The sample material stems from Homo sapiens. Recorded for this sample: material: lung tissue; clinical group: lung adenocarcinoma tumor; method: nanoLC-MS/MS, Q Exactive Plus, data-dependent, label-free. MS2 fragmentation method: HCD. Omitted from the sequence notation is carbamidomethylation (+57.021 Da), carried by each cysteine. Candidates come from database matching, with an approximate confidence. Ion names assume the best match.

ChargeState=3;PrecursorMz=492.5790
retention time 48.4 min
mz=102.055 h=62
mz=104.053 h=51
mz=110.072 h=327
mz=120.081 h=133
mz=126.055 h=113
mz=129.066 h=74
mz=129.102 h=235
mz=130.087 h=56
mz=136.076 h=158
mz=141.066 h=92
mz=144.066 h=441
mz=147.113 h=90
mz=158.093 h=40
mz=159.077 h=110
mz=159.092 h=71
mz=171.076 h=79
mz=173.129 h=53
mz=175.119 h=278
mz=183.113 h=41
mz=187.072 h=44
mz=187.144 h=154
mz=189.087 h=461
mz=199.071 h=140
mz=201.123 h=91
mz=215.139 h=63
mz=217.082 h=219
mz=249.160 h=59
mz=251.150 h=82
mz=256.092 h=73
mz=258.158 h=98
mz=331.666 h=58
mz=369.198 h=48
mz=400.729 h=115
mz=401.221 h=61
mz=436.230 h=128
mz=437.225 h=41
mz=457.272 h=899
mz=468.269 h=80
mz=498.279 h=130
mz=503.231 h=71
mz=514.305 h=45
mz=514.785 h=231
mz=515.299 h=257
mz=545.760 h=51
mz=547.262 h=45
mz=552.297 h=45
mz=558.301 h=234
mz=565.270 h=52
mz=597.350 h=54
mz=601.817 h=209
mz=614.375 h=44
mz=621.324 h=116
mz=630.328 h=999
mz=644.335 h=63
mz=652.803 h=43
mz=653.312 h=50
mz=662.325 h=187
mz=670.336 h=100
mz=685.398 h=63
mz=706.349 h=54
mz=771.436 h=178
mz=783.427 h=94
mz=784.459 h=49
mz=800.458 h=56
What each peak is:
y1 +R	175.119
y4 +PSR	515.299
y4 2+	258.158
y5 +V	614.375
y6 +W	800.458
y6 2+	400.729
y7 2+ +L	457.272
y8 2+ +N(+0.98)	514.785
y9 2+ +S	558.301
y10 2+ +S	601.817
y11 2+ +G	630.328
b2 +DT	217.082
y1-NH3	158.093
y3-NH3	401.221
y4-NH3	498.279
y5-NH3	597.350
y6-NH3	783.427
y11-H2O 2+	621.324
b2-H2O	199.071
b3-H2O	256.092
a2	189.087
internal TG-H2O	141.066
internal TG	159.077
imm. W	159.092
Interpretation: DTGSSN(+0.98)LWVPSRR, confident
Modified residues: deamidation on N6
Chemical formula: C62H98N20O22
Theoretical neutral mass: 1474.7165 Da
Matched intensity: 57%
Organism: Homo sapiens
Measured neutral mass: 1474.715 Da
Residues whose order the peaks leave open: D1-T2, P10-R12